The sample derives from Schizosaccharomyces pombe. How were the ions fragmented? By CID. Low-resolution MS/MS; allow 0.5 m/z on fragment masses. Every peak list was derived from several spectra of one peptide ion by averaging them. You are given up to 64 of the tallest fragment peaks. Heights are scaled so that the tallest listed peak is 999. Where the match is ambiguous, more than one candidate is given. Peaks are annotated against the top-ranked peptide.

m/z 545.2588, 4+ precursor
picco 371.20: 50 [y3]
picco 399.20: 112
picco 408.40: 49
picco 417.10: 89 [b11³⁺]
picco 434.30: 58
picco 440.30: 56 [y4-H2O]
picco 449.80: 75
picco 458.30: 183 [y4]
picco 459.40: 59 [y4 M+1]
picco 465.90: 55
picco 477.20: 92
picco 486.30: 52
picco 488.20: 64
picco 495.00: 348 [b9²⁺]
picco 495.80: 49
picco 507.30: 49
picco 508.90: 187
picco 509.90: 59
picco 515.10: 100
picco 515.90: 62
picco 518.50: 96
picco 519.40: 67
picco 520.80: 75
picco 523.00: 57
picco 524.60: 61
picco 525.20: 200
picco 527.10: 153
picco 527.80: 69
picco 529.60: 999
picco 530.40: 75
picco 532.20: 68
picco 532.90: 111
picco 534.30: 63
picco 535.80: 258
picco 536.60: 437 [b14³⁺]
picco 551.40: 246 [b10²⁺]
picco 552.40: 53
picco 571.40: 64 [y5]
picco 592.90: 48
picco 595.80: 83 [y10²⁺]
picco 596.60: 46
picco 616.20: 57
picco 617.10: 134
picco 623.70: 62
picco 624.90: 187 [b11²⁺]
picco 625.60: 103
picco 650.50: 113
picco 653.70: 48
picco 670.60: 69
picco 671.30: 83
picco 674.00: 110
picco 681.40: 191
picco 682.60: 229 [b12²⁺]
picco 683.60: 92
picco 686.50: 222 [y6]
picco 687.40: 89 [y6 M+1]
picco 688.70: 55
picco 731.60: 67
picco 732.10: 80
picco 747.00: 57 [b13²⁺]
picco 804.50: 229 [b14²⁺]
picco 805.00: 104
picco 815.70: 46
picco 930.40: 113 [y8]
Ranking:
  RKPGFESADIM[Oxidation]DEDLSSHK - 99%
Mods: oxidation on M11 | Elemental formula: C91H144N26O34S | Monoisotopic mass: 2177.0059 Da | Explained intensity: 36% | From protein: UDP-glucose:glycoprotein glucosyltransferase (gpt1, Q09140) | Protein positions: 1118-1136 | Taxon: Schizosaccharomyces pombe | Order not fixed by the main ion series: R1-D9, S17-K19